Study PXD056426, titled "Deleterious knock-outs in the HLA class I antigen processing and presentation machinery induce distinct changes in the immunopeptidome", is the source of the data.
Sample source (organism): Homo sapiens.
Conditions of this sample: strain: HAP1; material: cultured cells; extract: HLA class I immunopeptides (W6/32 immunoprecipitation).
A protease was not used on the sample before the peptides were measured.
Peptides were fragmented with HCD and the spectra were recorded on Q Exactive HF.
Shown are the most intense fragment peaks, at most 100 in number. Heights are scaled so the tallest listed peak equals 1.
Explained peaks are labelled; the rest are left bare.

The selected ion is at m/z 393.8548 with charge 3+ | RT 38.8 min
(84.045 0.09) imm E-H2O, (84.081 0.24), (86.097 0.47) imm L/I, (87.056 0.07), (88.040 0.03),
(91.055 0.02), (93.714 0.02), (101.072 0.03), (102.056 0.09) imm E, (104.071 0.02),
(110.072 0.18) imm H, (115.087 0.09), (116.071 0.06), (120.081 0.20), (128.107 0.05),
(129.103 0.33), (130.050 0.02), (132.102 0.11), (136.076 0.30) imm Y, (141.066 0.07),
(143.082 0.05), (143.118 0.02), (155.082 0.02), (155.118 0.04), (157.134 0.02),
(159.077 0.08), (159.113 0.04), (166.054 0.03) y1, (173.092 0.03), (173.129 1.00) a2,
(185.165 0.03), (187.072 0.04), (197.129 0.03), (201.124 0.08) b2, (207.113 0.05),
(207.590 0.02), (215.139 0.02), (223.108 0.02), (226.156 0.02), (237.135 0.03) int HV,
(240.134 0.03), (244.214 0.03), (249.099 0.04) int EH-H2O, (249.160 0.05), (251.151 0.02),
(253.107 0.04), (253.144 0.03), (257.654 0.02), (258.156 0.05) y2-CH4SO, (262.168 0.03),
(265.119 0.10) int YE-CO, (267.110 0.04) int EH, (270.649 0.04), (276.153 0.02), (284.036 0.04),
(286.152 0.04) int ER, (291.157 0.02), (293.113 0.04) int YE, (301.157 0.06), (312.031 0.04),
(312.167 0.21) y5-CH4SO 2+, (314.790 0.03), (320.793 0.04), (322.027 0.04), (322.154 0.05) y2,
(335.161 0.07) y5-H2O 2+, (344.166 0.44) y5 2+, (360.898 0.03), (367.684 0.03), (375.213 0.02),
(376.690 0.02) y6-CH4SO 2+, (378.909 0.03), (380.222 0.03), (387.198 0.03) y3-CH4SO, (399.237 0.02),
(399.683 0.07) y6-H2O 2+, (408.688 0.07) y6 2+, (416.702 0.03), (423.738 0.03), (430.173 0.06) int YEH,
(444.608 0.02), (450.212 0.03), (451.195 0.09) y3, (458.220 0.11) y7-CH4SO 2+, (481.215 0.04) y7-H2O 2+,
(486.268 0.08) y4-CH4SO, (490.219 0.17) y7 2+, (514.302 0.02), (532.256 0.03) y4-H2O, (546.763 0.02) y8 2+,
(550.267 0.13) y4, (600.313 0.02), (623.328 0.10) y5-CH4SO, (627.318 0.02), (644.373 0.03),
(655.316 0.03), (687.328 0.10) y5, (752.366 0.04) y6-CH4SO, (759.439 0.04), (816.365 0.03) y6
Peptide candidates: {"SLYEHVERM[+15.9949]": "99%"}
Mods: oxidation on M9 | Precursor error: +3.0 ppm | Share of listed intensity explained: 61% | Backbone bonds with an ion: 8 of 8 | Source protein: Pleckstrin homology domain-containing family M member 1 (PLEKHM1, Q9Y4G2) | Position in protein: 907-915 | Protein's organism: Homo sapiens | Precursor neutral mass: 1178.543 Da | Residues the ladder does not order: none